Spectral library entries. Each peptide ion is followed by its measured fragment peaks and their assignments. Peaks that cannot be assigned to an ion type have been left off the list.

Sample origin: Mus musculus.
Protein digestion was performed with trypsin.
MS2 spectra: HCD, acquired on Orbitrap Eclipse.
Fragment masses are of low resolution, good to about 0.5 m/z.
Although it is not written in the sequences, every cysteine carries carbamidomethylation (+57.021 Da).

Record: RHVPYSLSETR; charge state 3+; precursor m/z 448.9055
197.2 : 15 [b3++]
245.7 : 45 [b4++]
276.2 : 27 [y2]
294.3 : 28 [b2 or y5-H2O++]
370.8 : 21 [b6++]
393.2 : 100 [b3]
394.4 : 16 [b3 M+1]
476.9 : 14 [y8++]
492.3 : 99 [y4]
605.4 : 34 [y5]
692.4 : 92 [y6]
722.4 : 23 [b6-H2O]
740.3 : 19 [b6]
Probability correct: 0.99

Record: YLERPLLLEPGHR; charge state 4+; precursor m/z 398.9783
175.3 : 8 [y1]
233.6 : 46 [y4++]
249.1 : 32 [a2]
312.1 : 12 [y2]
369.2 : 25 [y3]
466.3 : 100 [y4]
467.4 : 22 [y4 M+1]
544.3 : 10 [b4-H2O]
577.3 : 8 [y5-H2O]
595.2 : 9 [y5]
708.4 : 12 [y6]
885.6 : 16 [b7]
886.6 : 10 [b7 M+1]
Probability correct: 0.99